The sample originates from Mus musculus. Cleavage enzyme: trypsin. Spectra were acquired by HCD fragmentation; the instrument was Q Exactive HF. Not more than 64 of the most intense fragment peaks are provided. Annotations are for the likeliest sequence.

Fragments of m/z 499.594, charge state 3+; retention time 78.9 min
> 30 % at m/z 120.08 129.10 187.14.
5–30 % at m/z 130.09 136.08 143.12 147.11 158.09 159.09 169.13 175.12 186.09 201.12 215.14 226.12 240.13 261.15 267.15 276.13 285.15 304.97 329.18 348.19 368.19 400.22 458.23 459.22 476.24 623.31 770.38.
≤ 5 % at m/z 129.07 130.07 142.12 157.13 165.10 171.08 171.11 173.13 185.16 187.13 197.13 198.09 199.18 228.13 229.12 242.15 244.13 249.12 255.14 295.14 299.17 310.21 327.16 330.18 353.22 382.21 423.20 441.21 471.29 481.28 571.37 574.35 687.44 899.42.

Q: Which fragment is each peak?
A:
147.11	y1
261.15	y2
348.19	y3
476.24	y4
623.31	y5
770.38	y6
899.42	y7
215.14	b2
329.18	b3
400.22	b4
129.10	y1-H2O
130.09	y1-NH3
244.13	y2-NH3
330.18	y3-H2O
458.23	y4-H2O
459.22	y4-NH3
441.21	y7-H2O(2+)
197.13	b2-H2O
382.21	b4-H2O
481.28	b5-H2O
187.14	a2
143.12	internal-AV-CO
158.09	internal-NA-CO
171.11	internal-AV
186.09	internal-NA
201.12	internal-VE-CO
228.13	internal-IN
229.12	internal-VE
267.15	internal-FF-CO
276.13	internal-FQ
285.15	internal-NAV
295.14	internal-FF
299.17	internal-INA
423.20	internal-FFQ
120.08	imm F

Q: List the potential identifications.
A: TINAVVEFFQSNK
Estimated confidence: 0.99

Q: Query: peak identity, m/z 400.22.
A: That's b4 at m/z 400.22, in other words the first 4 residues (TINA), charge 1+.